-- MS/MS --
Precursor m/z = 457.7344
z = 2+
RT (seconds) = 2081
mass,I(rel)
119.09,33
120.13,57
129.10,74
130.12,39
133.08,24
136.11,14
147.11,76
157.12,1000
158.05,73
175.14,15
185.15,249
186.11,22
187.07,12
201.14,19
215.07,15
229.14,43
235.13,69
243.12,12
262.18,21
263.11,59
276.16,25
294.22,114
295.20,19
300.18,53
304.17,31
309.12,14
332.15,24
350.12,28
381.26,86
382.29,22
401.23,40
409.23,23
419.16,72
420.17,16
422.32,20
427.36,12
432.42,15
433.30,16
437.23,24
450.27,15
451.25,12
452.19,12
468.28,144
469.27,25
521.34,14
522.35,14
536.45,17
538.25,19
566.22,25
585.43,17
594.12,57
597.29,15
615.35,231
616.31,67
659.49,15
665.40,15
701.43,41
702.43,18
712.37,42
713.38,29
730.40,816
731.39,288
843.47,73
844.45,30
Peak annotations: 147.11 y1 +K, 294.22 y2 +F, 381.26 y3 +S, 468.28 y4 +S, 615.35 y5 +F, 730.40 y6 +D, 843.47 y7 +L, 185.15 b2 +AL, 300.18 b3 +D, 129.10 y1-H2O, 276.16 y2-H2O, 712.37 y6-H2O, 157.12 a2, 120.13 F immonium, 382.29 y3 M+1, 469.27 y4 M+1, 616.31 y5 M+1, 731.39 y6 M+1, 844.45 y7 M+1
Potential peptides:
1) ALDFSSFK 99%
Monoisotopic mass: 913.4545 Da | Error: -0.3 ppm | Cleavages seen: 7 of 7 | Measured neutral mass: 913.454 Da | Cleavage: one end was not made by the enzyme | Order not fixed by the main ion series: none

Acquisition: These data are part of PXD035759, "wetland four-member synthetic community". Sample details: organism: Ruminiclostridium cellulolyticum + Desulfovibrio vulgaris + Methanospirillum hungatei + Methanosaeta concilii; strain: H10 + Hildenborough + JF-1 + GP6; material: cells (quad-culture cell pellet); medium: modified VM medium with 10 g/L cellulose. Proteolysis: trypsin. MS/MS on LTQ Orbitrap Elite, fragmentation by HCD. Low-resolution MS/MS; allow 0.5 m/z on fragment masses.